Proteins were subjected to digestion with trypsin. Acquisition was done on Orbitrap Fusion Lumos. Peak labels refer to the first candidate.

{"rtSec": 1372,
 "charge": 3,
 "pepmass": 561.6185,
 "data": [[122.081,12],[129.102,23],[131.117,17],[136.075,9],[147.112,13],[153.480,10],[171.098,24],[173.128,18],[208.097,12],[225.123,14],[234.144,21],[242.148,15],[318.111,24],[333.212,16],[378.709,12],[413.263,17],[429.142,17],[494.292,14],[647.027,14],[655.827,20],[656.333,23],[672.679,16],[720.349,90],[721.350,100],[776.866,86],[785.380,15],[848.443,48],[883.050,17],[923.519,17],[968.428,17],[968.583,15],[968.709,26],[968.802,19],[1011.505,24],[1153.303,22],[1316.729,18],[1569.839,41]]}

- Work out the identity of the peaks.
  147.112 y1 +K, 234.144 y2 +S, 333.212 y3 +V, 720.349 y7, 848.443 y8 +K, 1011.505 y9 +Y, 655.827 y12++ +ADL, 721.350 y13++ +M, 785.380 y14++ +Q, 242.148 b2 +IQ, 129.102 y1-H2O, 776.866 y14-NH3++, 225.123 b2-NH3, 318.111 internal-MAD, 136.075 imm(Y), 656.333 y12++ M+1

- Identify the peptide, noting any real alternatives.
  IQMADLYKGNTDVSK 0.99

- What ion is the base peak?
  It is y13++ at m/z 721.350: the last 13 residues (MADLYKGNTDVSK), charge 2+.